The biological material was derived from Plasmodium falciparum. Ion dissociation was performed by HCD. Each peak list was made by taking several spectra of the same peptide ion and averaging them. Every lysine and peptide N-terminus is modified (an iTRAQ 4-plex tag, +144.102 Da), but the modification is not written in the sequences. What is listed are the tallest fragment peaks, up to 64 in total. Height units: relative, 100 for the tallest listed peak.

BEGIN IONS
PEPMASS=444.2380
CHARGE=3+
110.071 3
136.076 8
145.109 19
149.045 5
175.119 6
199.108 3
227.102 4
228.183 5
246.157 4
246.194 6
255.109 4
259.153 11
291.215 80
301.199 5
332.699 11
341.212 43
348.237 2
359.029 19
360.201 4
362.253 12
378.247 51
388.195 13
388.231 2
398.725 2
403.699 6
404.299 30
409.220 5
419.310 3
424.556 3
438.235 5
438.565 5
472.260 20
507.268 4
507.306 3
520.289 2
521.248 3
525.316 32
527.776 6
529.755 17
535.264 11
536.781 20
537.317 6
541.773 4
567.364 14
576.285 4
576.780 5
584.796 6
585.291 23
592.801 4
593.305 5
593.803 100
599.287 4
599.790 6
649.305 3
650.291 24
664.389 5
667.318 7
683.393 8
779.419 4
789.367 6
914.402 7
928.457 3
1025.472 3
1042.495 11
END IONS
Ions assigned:
- y1 +K, 291.215
- y2 +S, 378.247
- y3 +F, 525.316
- y4^2 +R, 341.212
- y5^2 +D, 398.725
- y6^2 +F, 472.260
- y7^2 +E, 536.781
- b1 +N, 259.153
- b2 +E, 388.195
- b3 +F, 535.264
- b4 +D, 650.291
- b5^2 +R, 403.699
- y3-H2O, 507.306
- y4-NH3, 664.389
- y4-NH3^2, 332.699
- y5-NH3, 779.419
- y7-H2O^2, 527.776
- b5-NH3, 789.367
- a2, 360.201
- a3, 507.268
- precursor-H2O^3, 438.235
- precursor-NH3^3, 438.565
- intact tag, 145.109
ID: NEFDRFSK (99%)
Order taken from the database: none